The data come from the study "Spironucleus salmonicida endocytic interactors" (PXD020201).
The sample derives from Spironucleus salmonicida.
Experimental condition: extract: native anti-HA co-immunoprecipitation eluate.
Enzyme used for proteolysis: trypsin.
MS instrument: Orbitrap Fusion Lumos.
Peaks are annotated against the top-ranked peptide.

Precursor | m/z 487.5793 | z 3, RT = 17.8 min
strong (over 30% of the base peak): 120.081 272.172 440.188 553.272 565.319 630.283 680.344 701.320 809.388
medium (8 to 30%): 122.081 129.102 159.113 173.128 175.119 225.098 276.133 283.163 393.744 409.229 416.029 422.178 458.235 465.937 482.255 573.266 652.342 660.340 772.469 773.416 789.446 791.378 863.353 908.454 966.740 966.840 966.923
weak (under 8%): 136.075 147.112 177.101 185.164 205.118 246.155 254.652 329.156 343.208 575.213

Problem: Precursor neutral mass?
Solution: From (m/z − 1.00728) × 3 we get 1459.716 Da.

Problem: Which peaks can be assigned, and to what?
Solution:
| m/z | ion |
|---|---|
| 175.12 | y1 |
| 272.17 | y2 |
| 409.23 | y3 |
| 205.12 | y3(2+) |
| 254.65 | y4(2+) |
| 565.32 | y5 |
| 283.16 | y5(2+) |
| 680.34 | y6 |
| 809.39 | y7 |
| 908.45 | y8 |
| 225.10 | b2 |
| 440.19 | b4 |
| 553.27 | b5 |
| 652.34 | b6 |
| 791.38 | y7-H2O |
| 422.18 | b4-H2O |

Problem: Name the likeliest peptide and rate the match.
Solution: HSSQLVEDGVHPR
ID confidence: very high